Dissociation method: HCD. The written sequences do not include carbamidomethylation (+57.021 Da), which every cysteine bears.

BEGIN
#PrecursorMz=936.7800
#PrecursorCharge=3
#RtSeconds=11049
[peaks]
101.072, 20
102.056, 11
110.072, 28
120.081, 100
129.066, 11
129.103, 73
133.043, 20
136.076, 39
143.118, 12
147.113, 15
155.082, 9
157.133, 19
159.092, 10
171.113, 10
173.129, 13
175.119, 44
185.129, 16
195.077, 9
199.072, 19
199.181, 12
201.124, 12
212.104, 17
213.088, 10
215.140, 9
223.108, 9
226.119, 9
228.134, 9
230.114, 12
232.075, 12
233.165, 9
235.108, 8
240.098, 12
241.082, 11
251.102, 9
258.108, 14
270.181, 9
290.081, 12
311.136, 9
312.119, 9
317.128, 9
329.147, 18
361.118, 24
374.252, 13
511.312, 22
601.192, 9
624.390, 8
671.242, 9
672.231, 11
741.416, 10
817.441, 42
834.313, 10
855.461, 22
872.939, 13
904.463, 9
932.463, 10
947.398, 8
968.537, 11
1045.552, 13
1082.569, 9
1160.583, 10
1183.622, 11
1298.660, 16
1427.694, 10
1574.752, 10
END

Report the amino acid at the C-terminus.
R = arginine.

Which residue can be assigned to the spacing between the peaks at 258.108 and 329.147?
Measured gap 71.039 versus residue mass 71.037: a match to alanine (A).

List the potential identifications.
QEACEAYLVGLFEDTNLCAIHAKR [0.90]

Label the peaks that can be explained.
175.119: y1 +R; 374.252: y3 +AK; 511.312: y4 +H; 624.390: y5 +I; 855.461: y7 +CA; 968.537: y8 +L; 1082.569: y9 +N; 1183.622: y10 +T; 1298.660: y11 +D; 1427.694: y12 +E; 1574.752: y13 +F; 872.939: y15 2+ +GL; 1160.583: y20 2+; 258.108: b2 +QE; 329.147: b3 +A; 240.098: b2-H2O; 241.082: b2-NH3; 311.136: b3-H2O; 312.119: b3-NH3; 601.192: b5-NH3; 671.242: b6-H2O; 672.231: b6-NH3; 834.313: b7-H2O; 947.398: b8-H2O; 101.072: a1; 230.114: a2; 143.118: internal-GL-CO; 157.133: internal-AI-CO; 171.113: internal-GL; 185.129: internal-AI; 228.134: internal-NL; 232.075: internal-AC; 235.108: internal-AY; 270.181: internal-LVG; 290.081: internal-CE; 361.118: internal-EAC; 102.056: immonium E; 110.072: immonium H; 120.081: immonium F; 133.043: immonium C(cam); 136.076: immonium Y

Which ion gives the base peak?
m/z 120.081, ion immonium F, the immonium ion of phenylalanine.